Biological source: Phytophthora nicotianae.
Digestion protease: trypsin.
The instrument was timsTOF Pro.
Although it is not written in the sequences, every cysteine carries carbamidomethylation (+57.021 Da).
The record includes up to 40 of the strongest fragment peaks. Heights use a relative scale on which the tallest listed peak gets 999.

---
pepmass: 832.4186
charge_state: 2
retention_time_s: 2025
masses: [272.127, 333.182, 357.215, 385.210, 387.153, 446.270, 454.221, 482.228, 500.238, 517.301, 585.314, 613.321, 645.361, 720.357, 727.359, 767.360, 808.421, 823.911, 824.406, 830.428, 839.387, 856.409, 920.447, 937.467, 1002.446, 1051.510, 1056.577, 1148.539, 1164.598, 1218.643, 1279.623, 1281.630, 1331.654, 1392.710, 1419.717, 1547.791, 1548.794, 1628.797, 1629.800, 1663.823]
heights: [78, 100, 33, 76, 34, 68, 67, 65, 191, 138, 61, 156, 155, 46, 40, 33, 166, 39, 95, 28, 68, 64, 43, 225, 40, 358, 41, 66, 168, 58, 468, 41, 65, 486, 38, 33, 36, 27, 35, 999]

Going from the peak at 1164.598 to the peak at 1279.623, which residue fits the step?
Gap 115.025: aspartate (D), residue mass 115.027.

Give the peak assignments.
333.182 y3 +DAK | 517.301 y5 +AL | 645.361 y6 +Q | 808.421 y7 +Y | 937.467 y8 +E | 1051.510 y9 +N | 1164.598 y10 +L | 1279.623 y11 +D | 1392.710 y12 +I | 1548.794 y14 +GV | 272.127 b3 +N[Deamidated]GV | 385.210 b4 +I | 500.238 b5 +D | 613.321 b6 +L | 727.359 b7 +N | 856.409 b8 +E | 1331.654 b12 | 920.447 y8-NH3 | 482.228 b5-H2O | 839.387 b8-NH3 | 1002.446 b9-NH3 | 357.215 a4 | 823.911 parent-NH3^2 | 1663.823 parent

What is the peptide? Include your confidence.
1) N[Deamidated]GVIDLNEYQALDAK, probability 98%

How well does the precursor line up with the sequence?
Error +7.5 ppm vs. calculated m/z 832.4123.